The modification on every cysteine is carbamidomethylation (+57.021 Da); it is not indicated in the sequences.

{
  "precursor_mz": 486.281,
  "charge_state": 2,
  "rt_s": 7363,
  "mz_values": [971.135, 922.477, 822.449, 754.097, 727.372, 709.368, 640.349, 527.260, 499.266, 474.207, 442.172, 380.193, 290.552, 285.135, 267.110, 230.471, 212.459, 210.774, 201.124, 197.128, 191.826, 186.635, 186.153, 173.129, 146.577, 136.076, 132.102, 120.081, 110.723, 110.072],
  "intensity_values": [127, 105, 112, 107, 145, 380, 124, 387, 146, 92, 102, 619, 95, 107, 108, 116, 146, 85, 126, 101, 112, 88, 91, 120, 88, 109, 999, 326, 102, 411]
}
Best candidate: IEHFISIL
Confidence: very high
Elemental formula: C47H74N10O12; Share of listed intensity explained: 71%; Neutral mass: 970.547 Da; Order not shown by the fragments: I1-H3
Peaks accounted for: 132.102 is y1 | 380.193 is b3 | 110.072 is Imm-H | 527.260 is b4 | 709.368 is b6-H2O | 120.081 is Imm-F | 499.266 is a4 | 727.372 is b6 | 201.124 is internal-IS | 640.349 is b5 | 173.129 is internal-IS-CO | 822.449 is b7-H2O | 267.110 is internal-EH | 285.135 is internal-HF

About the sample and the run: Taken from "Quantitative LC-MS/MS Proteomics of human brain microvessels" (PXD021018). Derived from Homo sapiens. The enzyme used for digestion was trypsin. The instrument in this experiment was Q Exactive HF; ions were fragmented by HCD.